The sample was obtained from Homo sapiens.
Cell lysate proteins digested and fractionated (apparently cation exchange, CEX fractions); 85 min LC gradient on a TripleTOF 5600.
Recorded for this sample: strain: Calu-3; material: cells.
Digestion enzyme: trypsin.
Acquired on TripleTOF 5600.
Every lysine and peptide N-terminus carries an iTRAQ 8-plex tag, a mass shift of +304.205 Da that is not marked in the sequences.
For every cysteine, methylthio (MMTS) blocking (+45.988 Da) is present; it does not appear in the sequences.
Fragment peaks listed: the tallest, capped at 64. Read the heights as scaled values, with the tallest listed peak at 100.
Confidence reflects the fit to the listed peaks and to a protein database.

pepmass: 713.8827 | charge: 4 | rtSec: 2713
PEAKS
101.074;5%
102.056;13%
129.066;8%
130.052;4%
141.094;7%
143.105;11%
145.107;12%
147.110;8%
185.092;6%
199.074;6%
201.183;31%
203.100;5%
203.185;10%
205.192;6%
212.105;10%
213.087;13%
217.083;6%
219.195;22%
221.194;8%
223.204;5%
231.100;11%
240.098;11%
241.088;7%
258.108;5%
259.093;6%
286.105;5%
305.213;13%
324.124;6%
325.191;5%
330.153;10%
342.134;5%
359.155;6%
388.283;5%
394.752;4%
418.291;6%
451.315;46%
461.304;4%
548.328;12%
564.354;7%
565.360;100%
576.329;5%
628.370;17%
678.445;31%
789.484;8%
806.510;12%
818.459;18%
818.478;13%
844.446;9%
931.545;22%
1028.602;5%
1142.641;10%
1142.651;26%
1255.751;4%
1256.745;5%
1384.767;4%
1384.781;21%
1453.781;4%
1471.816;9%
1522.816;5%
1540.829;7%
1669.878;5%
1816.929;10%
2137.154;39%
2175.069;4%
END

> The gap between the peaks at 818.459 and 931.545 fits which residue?
Taking the difference yields 113.086, in agreement with leucine or isoleucine (L/I), residue mass 113.084.

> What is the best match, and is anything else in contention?
IREDLPNLESSEETEQINK (confidence 99%)

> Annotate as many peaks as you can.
{"imm E": 102.056, "int ET-CO": 203.100, "int PN": 212.105, "int ET-H2O": 213.087, "int ES": 217.083, "int ET": 231.100, "int EQ-H2O": 240.098, "int EQ": 258.108, "int EE": 259.093, "tag ion": 305.213, "int TEQ": 359.155, "b1": 418.291, "y1": 451.315, "y2-NH3": 548.328, "y2": 565.360, "b8++": 628.370, "y3": 678.445, "y4-NH3": 789.484, "y4": 806.510, "b4": 818.459, "b12++": 844.446, "b5": 931.545, "b6": 1028.602, "b7": 1142.651, "b8": 1255.751, "b8 isotope": 1256.745, "b9": 1384.767, "b10-H2O": 1453.781, "b10": 1471.816, "b11-H2O": 1540.829, "b12-H2O": 1669.878, "b13": 1816.929, "b16": 2175.069}

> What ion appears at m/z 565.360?
The signal at m/z 565.360 is annotated y2: the last 2 residues (NK), charge 1+.

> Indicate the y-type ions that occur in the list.
y1, y2, y3 and y4.

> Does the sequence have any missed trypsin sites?
The sequence shows 1: after R2.

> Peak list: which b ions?
b1, b4, b5, b6, b7, b8, b9, b10, b12, b13 and b16.